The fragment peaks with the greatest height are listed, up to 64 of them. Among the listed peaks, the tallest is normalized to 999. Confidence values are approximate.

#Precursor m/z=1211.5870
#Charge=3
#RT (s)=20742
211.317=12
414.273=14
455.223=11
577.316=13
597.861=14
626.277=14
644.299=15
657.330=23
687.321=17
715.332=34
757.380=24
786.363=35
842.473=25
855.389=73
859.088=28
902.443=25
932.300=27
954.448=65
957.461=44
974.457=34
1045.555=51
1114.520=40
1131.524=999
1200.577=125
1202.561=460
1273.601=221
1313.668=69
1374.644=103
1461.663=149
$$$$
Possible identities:
  FSGQQPTLPMADTVDPLDWLFGESQEKQPSQR	toss-up
Peak assignments:
b12: 1273.601
b13: 1374.644
Apparently also in the isolation window: EVASAGEAASVVELSQEVAEAAASTAAPSGPMTWAER, 3+, precursor 1210.91. Ions: b9 786.363, y10 1131.524, b13 1200.577, y11 1202.561

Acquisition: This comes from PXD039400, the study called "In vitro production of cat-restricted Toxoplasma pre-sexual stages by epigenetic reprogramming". Species listed for the study: Homo sapiens and Toxoplasma gondii RH. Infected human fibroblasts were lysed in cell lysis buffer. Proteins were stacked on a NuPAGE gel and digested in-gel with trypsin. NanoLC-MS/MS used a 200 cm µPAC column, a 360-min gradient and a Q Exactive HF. Recorded for this sample: strain: RH AP2XII-1 mAID / AP2XI-2 mAID; material: infected human foreskin fibroblast cells; genotype: AP2XII-1 and AP2XI-2 conditional double knockdown (auxin-inducible degron); treatment: indole-3-acetic acid (AP2 depletion); time: 48 h; medium: DMEM with 10% fetal bovine serum. Protease for the digest: trypsin. What were the spectra measured on? Q Exactive HF.